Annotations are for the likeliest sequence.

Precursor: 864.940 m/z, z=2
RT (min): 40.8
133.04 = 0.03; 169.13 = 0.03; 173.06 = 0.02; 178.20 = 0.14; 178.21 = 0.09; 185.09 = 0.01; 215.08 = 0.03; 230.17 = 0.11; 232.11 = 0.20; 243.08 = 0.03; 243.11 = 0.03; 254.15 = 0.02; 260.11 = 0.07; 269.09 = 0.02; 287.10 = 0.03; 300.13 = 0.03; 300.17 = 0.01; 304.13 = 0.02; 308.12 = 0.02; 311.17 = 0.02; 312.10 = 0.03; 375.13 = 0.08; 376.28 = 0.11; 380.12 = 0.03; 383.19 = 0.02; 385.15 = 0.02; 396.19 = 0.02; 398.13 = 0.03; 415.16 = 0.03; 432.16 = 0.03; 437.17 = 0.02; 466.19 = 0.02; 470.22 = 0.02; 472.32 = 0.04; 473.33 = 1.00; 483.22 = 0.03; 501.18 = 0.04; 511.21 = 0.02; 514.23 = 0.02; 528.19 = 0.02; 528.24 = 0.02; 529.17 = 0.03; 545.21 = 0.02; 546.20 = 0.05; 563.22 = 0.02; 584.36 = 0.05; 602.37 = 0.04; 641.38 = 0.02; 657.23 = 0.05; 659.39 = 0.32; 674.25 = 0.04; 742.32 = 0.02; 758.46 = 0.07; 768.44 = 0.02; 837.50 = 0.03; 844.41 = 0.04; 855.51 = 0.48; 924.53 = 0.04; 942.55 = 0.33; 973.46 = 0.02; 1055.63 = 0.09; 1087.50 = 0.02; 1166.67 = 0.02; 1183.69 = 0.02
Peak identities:
y1 +K[TMT6plex]	376.28
y2 +P	473.33
y3 +E	602.37
y4 +G	659.39
y5 +V	758.46
y6 +P	855.51
y7 +S	942.55
y8 +L	1055.63
y9 +Q	1183.69
b2 +C[Carbamidomethyl]V	260.11
b3 +D	375.13
b4 +G	432.16
b5 +N	546.20
b6 +Q	674.25
y3-H2O	584.36
y4-H2O	641.38
y6-H2O	837.50
y7-H2O	924.53
y9-NH3	1166.67
b5-H2O	528.19
b5-NH3	529.17
b6-NH3	657.23
a1	133.04
a2	232.11
internal DG	173.06
internal SP	185.09
internal NQ	243.11
internal PVG	254.15
internal DGN	287.10
internal GNQ	300.13
internal PVGE	383.19
internal DGNQ	415.16
tag ion	230.17
Top candidate: C[Carbamidomethyl]VDGNQLSPVGEPK[TMT6plex] (prob. 0.99)
Modified residues: carbamidomethylation on C1 and a TMT 6/10/11-plex tag on K14; Elemental formula: C70[13C]4H122N19[15N]O25S; Calculated mass: 1727.8715 Da; Bond coverage: 12 of 13; Protein's organism: Mus musculus; Measured neutral mass: 1727.865 Da; Residues the ladder does not order: C1-V2

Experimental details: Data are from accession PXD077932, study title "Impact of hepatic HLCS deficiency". The biological source of the sample is Mus musculus. The digestion used trypsin. For these measurements the instrument was Orbitrap Fusion Lumos and fragmentation was done by HCD.